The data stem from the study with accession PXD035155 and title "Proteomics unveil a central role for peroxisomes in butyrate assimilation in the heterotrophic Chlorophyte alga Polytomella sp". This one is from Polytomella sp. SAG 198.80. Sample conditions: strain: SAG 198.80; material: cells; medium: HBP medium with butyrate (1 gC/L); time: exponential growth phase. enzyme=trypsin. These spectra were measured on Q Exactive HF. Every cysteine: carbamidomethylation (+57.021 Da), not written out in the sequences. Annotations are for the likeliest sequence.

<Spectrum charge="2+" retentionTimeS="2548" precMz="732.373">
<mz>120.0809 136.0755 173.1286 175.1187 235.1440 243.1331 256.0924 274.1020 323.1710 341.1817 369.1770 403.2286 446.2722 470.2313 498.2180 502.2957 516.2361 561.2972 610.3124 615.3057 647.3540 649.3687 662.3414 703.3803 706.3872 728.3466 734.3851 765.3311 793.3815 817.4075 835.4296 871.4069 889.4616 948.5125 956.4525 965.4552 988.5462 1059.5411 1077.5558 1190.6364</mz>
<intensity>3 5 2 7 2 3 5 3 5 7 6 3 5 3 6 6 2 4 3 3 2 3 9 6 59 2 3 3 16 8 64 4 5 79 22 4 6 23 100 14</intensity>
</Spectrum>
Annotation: 175.1187 y1 +R, 403.2286 y3 +ID, 502.2957 y4 +V, 649.3687 y5 +F, 706.3872 y6 +G, 835.4296 y7 +E, 948.5125 y8 +L, 1077.5558 y9 +E, 1190.6364 y10 +I, 274.1020 b3 +EGS, 516.2361 b5 +IE, 1059.5411 y9-H2O, 256.0924 b3-H2O, 369.1770 b4-H2O, 498.2180 b5-H2O, 243.1331 int. IE, 120.0809 immonium F
Match: EGSIELEGFVIDR
Confidence: confident, 99%
Chemical formula: C64H102N16O23 | Share of listed intensity explained: 75% | Measured neutral mass: 1462.731 Da | Order not shown by the fragments: E1-S3, I11-D12